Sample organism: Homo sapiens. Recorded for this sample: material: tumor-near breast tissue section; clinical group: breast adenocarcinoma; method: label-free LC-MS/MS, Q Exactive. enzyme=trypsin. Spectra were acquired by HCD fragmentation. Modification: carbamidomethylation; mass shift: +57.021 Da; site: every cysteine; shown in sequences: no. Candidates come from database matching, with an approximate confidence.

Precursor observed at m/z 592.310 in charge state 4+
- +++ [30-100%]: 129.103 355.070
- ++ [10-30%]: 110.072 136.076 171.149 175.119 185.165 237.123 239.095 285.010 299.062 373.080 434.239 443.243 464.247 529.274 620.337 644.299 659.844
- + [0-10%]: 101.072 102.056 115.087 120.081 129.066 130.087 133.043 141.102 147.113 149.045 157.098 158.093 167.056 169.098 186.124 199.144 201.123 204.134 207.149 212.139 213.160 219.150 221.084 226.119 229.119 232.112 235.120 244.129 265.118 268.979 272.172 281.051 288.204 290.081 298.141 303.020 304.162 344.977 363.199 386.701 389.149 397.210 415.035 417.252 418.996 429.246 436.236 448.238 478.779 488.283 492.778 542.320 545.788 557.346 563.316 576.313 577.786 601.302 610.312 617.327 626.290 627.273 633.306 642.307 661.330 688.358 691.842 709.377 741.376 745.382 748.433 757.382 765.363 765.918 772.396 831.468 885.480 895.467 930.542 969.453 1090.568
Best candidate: KREDDKLVVECVM[Oxidation]KGVTSTR (0.99)
Chemical formula: C97H172N30O34S2 | Intensity explained: 34%
What each peak is:
mz,ion
175.119,y1
363.199,y3
464.247,y4
563.316,y5
620.337,y6
748.433,y7
895.467,y8
448.238,y8++
577.786,y10++
642.307,y11++
691.842,y12++
741.376,y13++
529.274,b4
644.299,b5
772.396,b6
386.701,b6++
885.480,b7
443.243,b7++
492.778,b8++
158.093,y1-NH3
831.468,y8-CH4SO
930.542,y9-CH4SO
1090.568,y10-CH4SO
545.788,y10-CH4SO++
610.312,y11-CH4SO++
633.306,y11-H2O++
659.844,y12-CH4SO++
709.377,y13-CH4SO++
626.290,b5-H2O
627.273,b5-NH3
434.239,b7-H2O++
576.313,precursor-CH4SO++++
389.149,VEC internal
102.056,imm(E)
133.043,imm(C(cam))